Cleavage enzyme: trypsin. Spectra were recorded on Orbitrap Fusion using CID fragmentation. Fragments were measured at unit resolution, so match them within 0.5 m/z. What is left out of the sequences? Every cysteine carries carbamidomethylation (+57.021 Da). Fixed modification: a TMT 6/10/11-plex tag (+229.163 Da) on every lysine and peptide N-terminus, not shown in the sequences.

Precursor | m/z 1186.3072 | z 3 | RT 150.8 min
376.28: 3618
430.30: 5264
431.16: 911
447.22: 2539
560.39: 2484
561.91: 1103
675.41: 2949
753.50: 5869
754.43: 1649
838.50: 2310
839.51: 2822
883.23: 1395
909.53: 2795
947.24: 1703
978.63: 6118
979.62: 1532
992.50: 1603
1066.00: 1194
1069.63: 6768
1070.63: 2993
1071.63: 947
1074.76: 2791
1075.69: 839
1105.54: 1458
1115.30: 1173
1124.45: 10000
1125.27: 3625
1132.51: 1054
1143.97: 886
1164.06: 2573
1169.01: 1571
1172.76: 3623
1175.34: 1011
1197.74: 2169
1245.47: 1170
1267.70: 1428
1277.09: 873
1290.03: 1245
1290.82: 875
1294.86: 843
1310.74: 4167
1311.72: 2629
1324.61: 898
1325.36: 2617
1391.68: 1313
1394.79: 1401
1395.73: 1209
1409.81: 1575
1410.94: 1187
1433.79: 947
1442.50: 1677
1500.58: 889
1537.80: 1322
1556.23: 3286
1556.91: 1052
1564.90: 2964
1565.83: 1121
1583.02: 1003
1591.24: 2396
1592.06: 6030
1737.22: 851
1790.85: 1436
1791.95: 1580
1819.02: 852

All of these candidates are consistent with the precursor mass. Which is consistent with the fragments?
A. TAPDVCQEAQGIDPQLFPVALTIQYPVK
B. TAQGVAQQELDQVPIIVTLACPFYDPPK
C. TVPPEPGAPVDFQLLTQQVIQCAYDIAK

Best fit: C
Matched b and y fragment ions: 1 for A, 2 for B and 19 for C.

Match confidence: 0.99
Annotated peaks: 376.28 [y1]; 447.22 [y2]; 560.39 [y3]; 675.41 [y4]; 838.50 [y5]; 909.53 [y6]; 1069.63 [y7]; 1197.74 [y8]; 1310.74 [y9]; 1409.81 [y10]; 1537.80 [y11]; 430.30 [b2]; 753.50 [b5]; 978.63 [b8]; 839.51 [b14^2]; 1074.76 [b18^2]; 1124.45 [b19^2]; 1324.61 [b22^2]; 1556.23 [b26^2]; 1591.24 [b27^2]; 1391.68 [y10-18]; 1115.30 [b19-18^2]; 431.16 [b2 isotope]; 754.43 [b5 isotope]; 979.62 [b8 isotope]; 1070.63 [y7 isotope]; 1311.72 [y9 isotope]; 1410.94 [y10 isotope]